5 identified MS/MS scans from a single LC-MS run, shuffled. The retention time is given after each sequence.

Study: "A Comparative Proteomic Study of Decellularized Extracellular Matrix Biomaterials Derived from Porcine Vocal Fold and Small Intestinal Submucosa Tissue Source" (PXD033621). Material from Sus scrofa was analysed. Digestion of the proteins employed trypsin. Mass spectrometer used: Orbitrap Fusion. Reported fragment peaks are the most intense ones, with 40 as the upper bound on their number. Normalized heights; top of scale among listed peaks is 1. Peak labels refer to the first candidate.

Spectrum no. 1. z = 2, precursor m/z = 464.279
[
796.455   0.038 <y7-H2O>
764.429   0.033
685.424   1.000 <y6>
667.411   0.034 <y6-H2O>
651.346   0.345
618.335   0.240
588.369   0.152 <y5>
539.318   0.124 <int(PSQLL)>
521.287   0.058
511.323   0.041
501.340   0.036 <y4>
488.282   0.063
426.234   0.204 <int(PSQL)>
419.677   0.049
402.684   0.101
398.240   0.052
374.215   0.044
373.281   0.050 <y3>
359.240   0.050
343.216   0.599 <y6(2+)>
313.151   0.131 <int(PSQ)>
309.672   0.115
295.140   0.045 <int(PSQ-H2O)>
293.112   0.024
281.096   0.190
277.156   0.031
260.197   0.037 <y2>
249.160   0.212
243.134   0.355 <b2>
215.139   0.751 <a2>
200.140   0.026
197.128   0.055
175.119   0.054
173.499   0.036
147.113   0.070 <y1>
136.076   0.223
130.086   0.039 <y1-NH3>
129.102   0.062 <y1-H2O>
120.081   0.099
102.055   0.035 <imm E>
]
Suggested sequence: LEPSQLLK - 99%
Apparently also in the isolation window: YLYEIAR, charge 2, m/z 464.25; its peaks: y1 175.119, b2 277.156, y3 359.240, y4 488.282, y5 651.346, y6 764.429
Recorded at 51.0 min

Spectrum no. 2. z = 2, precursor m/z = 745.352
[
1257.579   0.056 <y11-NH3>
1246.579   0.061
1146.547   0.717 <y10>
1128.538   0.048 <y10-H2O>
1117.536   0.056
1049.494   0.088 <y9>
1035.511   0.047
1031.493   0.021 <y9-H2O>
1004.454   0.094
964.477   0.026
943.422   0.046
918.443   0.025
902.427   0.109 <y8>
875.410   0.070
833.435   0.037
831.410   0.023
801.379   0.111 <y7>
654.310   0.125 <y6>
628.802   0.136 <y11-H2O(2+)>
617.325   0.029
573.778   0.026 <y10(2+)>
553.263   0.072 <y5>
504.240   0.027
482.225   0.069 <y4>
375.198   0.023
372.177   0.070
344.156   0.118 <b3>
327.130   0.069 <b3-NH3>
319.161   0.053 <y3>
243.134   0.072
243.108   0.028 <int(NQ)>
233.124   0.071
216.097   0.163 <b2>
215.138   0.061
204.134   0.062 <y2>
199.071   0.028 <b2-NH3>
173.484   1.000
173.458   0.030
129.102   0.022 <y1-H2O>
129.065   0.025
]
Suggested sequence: TNQPFTFTAYDGK - 99%
Apparently also in the isolation window: IEELEEEIEAER, charge 2, m/z 744.86; its peaks: b2 243.134, b3 372.177, y3 375.198, y4 504.240, y5 617.325, y7 875.410, y8 1004.454, y9 1117.536, y10 1246.579
Recorded at 68.2 min

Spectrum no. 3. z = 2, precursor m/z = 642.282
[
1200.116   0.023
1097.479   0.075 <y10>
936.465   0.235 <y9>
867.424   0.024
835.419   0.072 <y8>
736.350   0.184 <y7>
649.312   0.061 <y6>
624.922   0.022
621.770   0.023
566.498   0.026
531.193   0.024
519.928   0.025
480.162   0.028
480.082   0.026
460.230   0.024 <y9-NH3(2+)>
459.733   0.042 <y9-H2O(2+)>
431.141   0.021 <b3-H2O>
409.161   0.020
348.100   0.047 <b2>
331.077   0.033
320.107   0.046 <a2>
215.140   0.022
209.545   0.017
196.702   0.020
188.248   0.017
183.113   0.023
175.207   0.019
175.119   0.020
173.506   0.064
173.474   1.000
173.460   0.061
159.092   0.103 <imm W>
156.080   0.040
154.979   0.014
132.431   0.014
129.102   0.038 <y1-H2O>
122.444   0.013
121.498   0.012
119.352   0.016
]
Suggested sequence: WC[Carboxymethyl]TVSSQEASK - 99%
Recorded at 28.1 min

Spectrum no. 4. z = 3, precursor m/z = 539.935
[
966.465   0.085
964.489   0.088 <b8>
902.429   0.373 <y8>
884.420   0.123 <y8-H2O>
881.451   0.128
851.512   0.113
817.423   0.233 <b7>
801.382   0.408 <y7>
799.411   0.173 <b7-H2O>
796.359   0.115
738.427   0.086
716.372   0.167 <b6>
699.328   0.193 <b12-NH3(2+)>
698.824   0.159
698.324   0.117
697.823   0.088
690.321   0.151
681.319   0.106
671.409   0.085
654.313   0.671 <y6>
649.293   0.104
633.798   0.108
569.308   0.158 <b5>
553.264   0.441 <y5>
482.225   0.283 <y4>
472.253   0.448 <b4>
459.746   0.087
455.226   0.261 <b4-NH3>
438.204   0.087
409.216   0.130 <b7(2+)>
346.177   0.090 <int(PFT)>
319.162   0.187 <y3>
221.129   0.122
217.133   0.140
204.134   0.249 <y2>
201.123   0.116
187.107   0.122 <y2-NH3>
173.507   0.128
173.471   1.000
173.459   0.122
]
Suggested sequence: KTNQPFTFTAYDGK - 99%
Recorded at 51.2 min

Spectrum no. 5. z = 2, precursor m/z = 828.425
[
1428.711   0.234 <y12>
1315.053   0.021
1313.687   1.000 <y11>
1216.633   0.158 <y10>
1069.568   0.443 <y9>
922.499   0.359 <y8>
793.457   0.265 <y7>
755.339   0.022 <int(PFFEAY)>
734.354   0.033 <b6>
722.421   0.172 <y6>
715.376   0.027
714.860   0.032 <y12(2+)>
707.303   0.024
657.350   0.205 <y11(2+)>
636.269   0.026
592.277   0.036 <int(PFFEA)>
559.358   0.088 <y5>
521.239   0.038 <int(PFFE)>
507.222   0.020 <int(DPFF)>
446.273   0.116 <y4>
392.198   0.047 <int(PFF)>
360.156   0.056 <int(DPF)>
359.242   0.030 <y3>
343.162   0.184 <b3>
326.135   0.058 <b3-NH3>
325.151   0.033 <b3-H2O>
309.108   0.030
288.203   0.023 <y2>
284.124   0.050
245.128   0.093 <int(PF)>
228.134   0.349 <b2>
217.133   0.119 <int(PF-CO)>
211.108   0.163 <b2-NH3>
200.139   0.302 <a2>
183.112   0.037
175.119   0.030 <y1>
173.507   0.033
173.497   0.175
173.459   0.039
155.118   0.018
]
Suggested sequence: NLDPFFEAYISALR - 99%
Recorded at 133.1 min